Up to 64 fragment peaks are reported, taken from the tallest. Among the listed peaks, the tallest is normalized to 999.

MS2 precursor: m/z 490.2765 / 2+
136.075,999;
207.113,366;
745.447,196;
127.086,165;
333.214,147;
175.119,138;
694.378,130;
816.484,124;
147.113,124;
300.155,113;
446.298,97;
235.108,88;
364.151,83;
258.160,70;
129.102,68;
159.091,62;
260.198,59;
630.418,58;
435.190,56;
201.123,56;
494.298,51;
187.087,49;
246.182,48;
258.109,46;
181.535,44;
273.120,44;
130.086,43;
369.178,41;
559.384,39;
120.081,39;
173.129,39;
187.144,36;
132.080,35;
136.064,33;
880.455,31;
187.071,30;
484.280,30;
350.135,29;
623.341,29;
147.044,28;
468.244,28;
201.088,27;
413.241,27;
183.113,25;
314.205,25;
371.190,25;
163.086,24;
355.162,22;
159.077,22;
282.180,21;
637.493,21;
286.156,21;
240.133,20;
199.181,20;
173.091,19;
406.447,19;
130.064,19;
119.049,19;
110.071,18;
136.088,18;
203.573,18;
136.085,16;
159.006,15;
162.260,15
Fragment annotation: 147.113: y(1) +K | 246.182: y(2) +V | 333.214: y(3) +S | 446.298: y(4) +L | 559.384: y(5) +L | 630.418: y(6) +A | 745.447: y(7) +D | 816.484: y(8) +A | 235.108: b(2) +YA | 350.135: b(3) +D | 129.102: y(1)-H2O | 130.086: y(1)-NH3 | 207.113: a(2) | 159.077: AD-CO internal | 173.129: LS-CO internal | 183.113: LS-H2O internal | 187.071: AD internal | 201.123: LS internal | 258.109: ADA internal | 300.155: DAL internal | 413.241: DALL internal | 136.075: immonium Y
Interpretation: YADALLSVK
Reliability: 99%
Monoisotopic mass: 978.5386 Da
Error: -0.2 ppm
Explained intensity: 62%
Cleavages seen: 8 of 8
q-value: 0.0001
Protein's organism: Mus musculus
Further peaks fit a co-eluting peptide: VWAEYALK, 2+, precursor 490.27. Ions: 260.198: y(2) | 286.156: b(2) | 494.298: y(4) | 623.341: y(5) | 694.378: y(6) | 880.455: y(7)

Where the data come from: The biological material was derived from Mus musculus. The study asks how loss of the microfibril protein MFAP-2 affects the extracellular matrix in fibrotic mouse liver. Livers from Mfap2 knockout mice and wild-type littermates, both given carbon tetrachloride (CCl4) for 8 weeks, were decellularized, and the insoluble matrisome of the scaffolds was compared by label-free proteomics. Sample details: material: liver extracellular matrix scaffold; genotype: wild type (Mfap2+/+ littermate); treatment: carbon tetrachloride (CCl4) injection; time: 8 weeks of CCl4; extract: decellularized insoluble matrix, in-solution digest. Peptides were produced with trypsin as the protease. Setup: LTQ Orbitrap Elite, HCD.